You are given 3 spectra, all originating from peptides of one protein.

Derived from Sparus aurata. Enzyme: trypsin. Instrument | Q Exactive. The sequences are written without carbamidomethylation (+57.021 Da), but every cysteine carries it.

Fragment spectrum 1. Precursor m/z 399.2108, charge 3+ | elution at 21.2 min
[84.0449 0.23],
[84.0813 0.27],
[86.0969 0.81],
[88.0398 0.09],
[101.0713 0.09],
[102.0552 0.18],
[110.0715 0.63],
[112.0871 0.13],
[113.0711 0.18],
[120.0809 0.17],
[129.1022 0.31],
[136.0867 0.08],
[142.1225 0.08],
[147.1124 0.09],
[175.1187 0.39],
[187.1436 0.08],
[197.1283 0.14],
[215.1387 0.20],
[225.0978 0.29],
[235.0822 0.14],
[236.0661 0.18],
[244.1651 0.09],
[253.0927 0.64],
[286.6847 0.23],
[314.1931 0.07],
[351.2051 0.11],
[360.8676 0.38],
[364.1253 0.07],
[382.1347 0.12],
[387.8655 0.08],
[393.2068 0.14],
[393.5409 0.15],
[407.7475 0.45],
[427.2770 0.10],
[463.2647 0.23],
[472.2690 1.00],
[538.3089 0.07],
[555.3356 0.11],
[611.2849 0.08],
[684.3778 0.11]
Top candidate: DHEIEQLRR
ID confidence: near certain, 99%
Other contenders: none close
Explained peaks:
472.27 → y7^2
86.10 → L/I immonium
253.09 → b2
110.07 → H immonium
407.75 → y6^2
175.12 → y1
360.87 → y8^3
225.10 → a2
84.04 → E-18 immonium
286.68 → y4^2
463.26 → y7-18^2
102.06 → E immonium
393.54 → precursor-18^3+i
235.08 → b2-18
393.21 → precursor-18^3
112.09 → R-17 immonium
382.13 → b3
684.38 → y5-17
351.21 → y5^2
555.34 → y4-17
427.28 → y3-17
101.07 → Q immonium
88.04 → a1
364.13 → b3-18
314.19 → y2-17

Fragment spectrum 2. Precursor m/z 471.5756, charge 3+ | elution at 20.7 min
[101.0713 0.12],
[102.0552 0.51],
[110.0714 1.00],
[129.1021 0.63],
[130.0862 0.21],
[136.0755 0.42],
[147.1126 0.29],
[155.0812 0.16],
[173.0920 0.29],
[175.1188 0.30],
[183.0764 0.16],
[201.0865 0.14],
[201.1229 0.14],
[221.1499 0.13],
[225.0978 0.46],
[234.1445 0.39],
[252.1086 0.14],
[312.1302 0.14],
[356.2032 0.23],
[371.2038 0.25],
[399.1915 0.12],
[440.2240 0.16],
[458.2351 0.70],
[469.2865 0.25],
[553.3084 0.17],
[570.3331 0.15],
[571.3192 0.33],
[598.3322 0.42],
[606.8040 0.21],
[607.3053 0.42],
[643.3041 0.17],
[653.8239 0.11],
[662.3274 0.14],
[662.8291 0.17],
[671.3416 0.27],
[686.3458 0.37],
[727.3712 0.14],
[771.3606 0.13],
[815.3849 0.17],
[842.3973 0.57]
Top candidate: AQRLEEDLSHSK
ID confidence: near certain, 99%
Other contenders: none close
Explained peaks:
110.07 → H immonium
458.24 → y4
129.10 → y1-18
842.40 → b7
102.06 → E immonium
225.10 → SH internal
598.33 → b5
607.31 → y10^2
234.14 → y2
686.35 → y6
571.32 → y5
147.11 → y1
671.34 → y11^2
371.20 → y3
469.29 → b4
356.20 → b3
130.09 → y1-17
815.38 → y7
662.83 → y11-17^2
553.31 → y5-18
183.08 → b2-17
440.22 → y4-18
570.33 → a5
727.37 → b6
201.12 → LS internal
312.13 → SHS internal
399.19 → y7-18^2
101.07 → Q immonium

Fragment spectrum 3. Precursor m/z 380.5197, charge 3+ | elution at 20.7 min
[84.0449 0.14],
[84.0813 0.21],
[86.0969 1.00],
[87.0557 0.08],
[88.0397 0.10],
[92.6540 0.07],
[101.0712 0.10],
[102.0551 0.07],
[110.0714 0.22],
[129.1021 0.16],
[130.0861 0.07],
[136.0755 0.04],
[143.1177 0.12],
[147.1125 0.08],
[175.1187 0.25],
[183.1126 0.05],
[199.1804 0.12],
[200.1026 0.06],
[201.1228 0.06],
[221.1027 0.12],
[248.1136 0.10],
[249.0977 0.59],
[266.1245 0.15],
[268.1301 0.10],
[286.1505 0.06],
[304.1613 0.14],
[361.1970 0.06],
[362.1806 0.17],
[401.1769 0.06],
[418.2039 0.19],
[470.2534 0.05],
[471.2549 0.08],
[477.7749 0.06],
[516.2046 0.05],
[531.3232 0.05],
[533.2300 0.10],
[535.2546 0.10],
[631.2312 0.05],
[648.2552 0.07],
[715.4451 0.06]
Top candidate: QHLLDDNER
ID confidence: near certain, 99%
Other contenders: none close
Explained peaks:
86.10 → L/I immonium
249.10 → b2-17
175.12 → y1
110.07 → H immonium
418.20 → y3
362.18 → b3-17
266.12 → b2
304.16 → y2
84.04 → E-18 immonium
88.04 → D immonium
248.11 → b2-18
101.07 → a1
533.23 → y4
87.06 → N immonium
102.06 → E immonium
648.26 → y5
361.20 → b3-18
401.18 → y3-17
286.15 → y2-18
631.23 → y5-17
516.20 → y4-17

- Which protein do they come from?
  Desmoplakin b (LOC115591463, A0A671W225).